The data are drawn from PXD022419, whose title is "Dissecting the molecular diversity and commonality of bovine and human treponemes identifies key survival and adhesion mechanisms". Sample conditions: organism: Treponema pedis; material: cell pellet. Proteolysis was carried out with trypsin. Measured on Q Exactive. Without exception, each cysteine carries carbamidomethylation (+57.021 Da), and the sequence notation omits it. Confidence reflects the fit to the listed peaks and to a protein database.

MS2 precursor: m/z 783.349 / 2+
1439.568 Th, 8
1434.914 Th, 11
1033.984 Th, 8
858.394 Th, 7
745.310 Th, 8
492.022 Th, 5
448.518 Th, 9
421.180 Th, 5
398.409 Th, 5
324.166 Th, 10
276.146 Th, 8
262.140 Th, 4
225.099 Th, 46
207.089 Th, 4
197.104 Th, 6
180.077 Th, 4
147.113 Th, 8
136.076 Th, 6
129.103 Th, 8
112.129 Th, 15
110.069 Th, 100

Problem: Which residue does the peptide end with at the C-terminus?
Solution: Lysine, i.e. K.

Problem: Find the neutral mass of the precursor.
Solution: 1564.683 Da, the result of (m/z minus 1.00728) times 2.

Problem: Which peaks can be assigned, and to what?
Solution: imm H = 110.069 | y(1)-H2O = 129.103 | imm Y = 136.076 | y(1) = 147.113 | a(2) = 197.104 | b(2)-H2O = 207.089 | b(2) = 225.099 | y(2) = 262.140 | b(3) = 324.166 | b(6) = 745.310 | b(7) = 858.394

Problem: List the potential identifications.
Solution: HSVYEELCTNADK
Probability: 0.99
Other contenders: none

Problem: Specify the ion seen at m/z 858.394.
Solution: m/z 858.394 is labelled b(7), which refers to the first 7 residues (HSVYEEL), charge 1+.